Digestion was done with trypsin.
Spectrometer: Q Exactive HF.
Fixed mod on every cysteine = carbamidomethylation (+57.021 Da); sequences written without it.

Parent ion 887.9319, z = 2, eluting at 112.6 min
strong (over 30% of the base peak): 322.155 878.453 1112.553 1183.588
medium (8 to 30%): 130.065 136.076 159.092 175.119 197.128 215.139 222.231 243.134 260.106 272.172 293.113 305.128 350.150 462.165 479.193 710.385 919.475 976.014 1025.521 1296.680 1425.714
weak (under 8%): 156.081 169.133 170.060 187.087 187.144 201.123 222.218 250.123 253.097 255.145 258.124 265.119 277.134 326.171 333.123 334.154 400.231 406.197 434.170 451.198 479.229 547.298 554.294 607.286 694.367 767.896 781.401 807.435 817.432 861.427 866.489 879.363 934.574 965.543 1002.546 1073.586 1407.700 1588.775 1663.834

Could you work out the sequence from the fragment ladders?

With m/z 887.9319 and charge 2+, the precursor has a neutral mass of 1773.849 Da.

y ladder from the C-terminus, baseline water + proton = 19.018:
y1 175.119: +156.101 = R
y2 272.172: +97.053 = P
y3 400.231: +128.059 = Q
y4 547.298: +147.067 = F
y5 694.367: +147.069 = F
y6 781.401: +87.034 = S
y7 878.453: +97.052 = P
y8 1025.521: +147.068 = F
y9 1112.553: +87.032 = S
y10 1183.588: +71.035 = A
y11 1296.680: +113.092 = L/I
y12 1425.714: +129.034 = E
y13 1588.775: +163.061 = Y
Final y -> MH+: 186.08 = W

Take a proton (1.007) as the start and read the b series from the N-terminus:
b2 350.150: +349.143 = a gap consistent with W + Y
b3 479.193: +129.043 = E

The peptide WYEIASFPSFFQPR is the match, with a theoretical mass of 1773.851 Da. Telling L from I takes more than these masses.

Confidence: very strong
Identified fragments: 878.45 is y7, 1112.55 is y9, 1183.59 is y10, 322.16 is a2, 350.15 is b2, 1025.52 is y8, 479.19 is b3, 1296.68 is y11, 215.14 is int. EI-CO, 1425.71 is y12, 159.09 is Imm-W, 293.11 is int. YE, 175.12 is y1, 272.17 is y2, 243.13 is int. EI, 136.08 is Imm-Y, 406.20 is int. YEI, 547.30 is y4, 607.29 is int. PSFFQ, 781.40 is y6, 265.12 is int. YE-CO, 255.15 is y2-NH3, 1588.78 is y13, 479.23 is int. FPSF, 861.43 is y7-NH3, 1407.70 is y12-H2O, 400.23 is y3, 451.20 is a3, 694.37 is y5